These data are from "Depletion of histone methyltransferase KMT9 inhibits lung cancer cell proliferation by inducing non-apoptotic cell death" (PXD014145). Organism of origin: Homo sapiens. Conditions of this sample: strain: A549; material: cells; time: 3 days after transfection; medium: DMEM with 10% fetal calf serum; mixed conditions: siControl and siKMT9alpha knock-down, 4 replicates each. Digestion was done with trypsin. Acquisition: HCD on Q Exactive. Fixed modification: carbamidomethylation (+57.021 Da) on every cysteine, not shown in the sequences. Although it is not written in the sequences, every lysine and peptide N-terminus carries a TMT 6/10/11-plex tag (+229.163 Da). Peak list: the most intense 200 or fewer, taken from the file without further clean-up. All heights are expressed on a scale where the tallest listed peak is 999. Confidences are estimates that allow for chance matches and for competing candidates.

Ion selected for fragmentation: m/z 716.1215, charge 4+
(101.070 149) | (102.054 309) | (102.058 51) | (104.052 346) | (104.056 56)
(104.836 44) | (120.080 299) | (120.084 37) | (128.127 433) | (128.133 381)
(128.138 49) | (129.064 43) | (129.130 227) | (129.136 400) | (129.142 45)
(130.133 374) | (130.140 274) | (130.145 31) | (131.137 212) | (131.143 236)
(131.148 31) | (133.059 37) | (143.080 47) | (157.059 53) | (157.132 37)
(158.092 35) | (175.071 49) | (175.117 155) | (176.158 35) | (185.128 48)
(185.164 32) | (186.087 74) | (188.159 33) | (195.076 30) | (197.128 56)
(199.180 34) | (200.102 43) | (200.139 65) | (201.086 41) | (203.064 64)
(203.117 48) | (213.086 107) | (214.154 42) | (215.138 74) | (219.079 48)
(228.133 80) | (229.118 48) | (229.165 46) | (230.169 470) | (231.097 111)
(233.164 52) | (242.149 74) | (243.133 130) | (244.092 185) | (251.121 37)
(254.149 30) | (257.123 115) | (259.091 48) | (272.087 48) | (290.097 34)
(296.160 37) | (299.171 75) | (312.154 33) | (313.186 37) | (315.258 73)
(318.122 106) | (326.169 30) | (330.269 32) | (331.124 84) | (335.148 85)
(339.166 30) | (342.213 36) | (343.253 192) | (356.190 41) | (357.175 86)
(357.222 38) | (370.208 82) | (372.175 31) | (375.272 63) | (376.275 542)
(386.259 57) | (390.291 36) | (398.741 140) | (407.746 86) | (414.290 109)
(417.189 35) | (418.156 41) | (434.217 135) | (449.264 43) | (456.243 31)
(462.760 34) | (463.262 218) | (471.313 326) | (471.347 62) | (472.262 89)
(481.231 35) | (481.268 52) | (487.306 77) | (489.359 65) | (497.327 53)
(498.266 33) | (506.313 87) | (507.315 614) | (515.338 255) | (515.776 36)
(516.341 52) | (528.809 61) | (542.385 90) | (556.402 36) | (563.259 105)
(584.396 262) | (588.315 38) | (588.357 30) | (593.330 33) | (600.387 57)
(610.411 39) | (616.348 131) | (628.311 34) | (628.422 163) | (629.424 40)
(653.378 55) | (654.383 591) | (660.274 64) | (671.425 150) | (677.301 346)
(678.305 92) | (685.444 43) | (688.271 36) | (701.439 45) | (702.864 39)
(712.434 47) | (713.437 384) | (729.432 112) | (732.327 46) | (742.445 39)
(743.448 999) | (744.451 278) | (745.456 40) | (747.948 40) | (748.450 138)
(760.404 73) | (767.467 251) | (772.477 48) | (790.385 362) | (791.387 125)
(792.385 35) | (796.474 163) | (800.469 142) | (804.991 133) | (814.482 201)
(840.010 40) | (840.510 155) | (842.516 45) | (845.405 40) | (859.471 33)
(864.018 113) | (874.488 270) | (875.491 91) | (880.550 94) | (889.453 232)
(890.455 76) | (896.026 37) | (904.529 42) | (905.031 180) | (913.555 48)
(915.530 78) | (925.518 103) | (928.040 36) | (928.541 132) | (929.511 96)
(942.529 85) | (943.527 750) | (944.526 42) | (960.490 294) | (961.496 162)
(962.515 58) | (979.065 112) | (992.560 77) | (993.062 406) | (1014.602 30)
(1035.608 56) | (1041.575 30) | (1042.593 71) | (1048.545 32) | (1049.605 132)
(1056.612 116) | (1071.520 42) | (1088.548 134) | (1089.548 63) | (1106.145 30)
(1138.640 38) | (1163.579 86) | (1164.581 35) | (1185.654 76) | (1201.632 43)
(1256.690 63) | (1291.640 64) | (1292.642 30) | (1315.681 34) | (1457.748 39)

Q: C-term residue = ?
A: Arginine [R].

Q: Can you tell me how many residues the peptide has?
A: Peptide length = 24 residues.

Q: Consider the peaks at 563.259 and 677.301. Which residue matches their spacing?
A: The observed gap, 114.042, agrees with the residue mass of asparagine (N), 114.043.

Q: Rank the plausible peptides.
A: IATLDMSSDQIAANLQAVINEVCR, probability 0.99

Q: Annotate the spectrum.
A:
mz,ion
175.117,y1
335.148,y2
434.217,y3
563.259,y4
677.301,y5
790.385,y6
889.453,y7
960.490,y8
1088.548,y9
1201.632,y10
1315.681,y11
1457.748,y13
343.253,b1
414.290,b2
515.338,b3
628.422,b4
743.448,b5
874.488,b6
1048.545,b8
1163.579,b9
1291.640,b10
158.092,y1-NH3
318.122,y2-NH3
417.189,y3-NH3
660.274,y5-NH3
1071.520,y9-NH3
497.327,b3-H2O
610.411,b4-H2O
315.258,a1
257.123,internal AAN
272.087,internal SSD-H2O
290.097,internal SSD
299.171,internal ANL
313.186,internal QIA
331.124,internal SDQ
356.190,internal NLQ
357.175,internal DQI
370.208,internal IAAN
418.156,internal SSDQ
456.243,internal VINE
101.070,imm. Q
102.054,imm. E
104.052,imm. M
230.169,cleaved tag
128.127,reporter ion
128.133,reporter ion
128.138,reporter ion
129.130,reporter ion
129.136,reporter ion
129.142,reporter ion
130.133,reporter ion
130.140,reporter ion
130.145,reporter ion
131.137,reporter ion
131.143,reporter ion
131.148,reporter ion
516.341,b3 M+1
629.424,b4 M+1
678.305,y5 M+1
744.451,b5 M+1
745.456,b5 M+2
791.387,y6 M+1
792.385,y6 M+2
875.491,b6 M+1
890.455,y7 M+1
961.496,y8 M+1
1089.548,y9 M+1
1164.581,b9 M+1
1292.642,b10 M+1

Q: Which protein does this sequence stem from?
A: Large ribosomal subunit protein uL1m (MRPL1, Q9BYD6), residues 257 to 280.